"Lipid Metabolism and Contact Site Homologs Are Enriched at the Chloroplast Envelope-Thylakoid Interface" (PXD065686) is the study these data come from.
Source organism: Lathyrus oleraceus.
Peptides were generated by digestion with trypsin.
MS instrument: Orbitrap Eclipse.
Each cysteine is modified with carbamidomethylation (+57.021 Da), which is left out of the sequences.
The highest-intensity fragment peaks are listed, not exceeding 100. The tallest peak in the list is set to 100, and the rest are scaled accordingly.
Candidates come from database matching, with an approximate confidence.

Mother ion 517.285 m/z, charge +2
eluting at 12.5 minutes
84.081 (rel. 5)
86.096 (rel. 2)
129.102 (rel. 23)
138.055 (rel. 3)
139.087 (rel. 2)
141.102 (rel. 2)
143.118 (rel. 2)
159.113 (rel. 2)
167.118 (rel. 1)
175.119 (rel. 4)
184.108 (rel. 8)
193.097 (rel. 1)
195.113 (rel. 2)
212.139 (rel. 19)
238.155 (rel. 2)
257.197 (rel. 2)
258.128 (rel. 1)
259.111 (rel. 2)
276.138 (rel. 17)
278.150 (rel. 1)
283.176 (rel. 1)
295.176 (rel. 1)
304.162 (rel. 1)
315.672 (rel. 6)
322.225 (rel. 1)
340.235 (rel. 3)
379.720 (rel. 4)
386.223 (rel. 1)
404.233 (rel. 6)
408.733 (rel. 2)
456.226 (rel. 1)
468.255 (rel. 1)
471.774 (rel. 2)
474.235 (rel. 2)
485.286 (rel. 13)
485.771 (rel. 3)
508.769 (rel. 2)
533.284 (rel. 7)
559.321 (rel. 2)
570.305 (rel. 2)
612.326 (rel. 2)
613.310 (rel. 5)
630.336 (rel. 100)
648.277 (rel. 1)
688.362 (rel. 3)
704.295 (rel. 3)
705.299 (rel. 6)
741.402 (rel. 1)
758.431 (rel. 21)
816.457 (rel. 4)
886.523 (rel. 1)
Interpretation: M(ox)KKPPFNR
Confidence: 99%
Elemental formula: C46H76N14O11S; Matched intensity: 73%; Precursor neutral mass: 1032.555 Da; Residues the ladder does not order: P5-N7
Matched peaks:
ion	m/z
immonium K-NH3	84.081
int. PP-CO	167.118
y1	175.119
int. PP	195.113
b2-CH4SO	212.139
int. KK	257.197
b2-H2O	258.128
b2-NH3	259.111
b2	276.138
y5++	315.672
b3-CH4SO	340.235
y6++	379.720
b3-H2O	386.223
b3	404.233
int. PPFN	456.226
precursor-CH4SO++	485.286
precursor-NH3++	508.769
y4	533.284
y5-NH3	613.310
y5	630.336
y6-NH3	741.402
y6	758.431
y7	886.523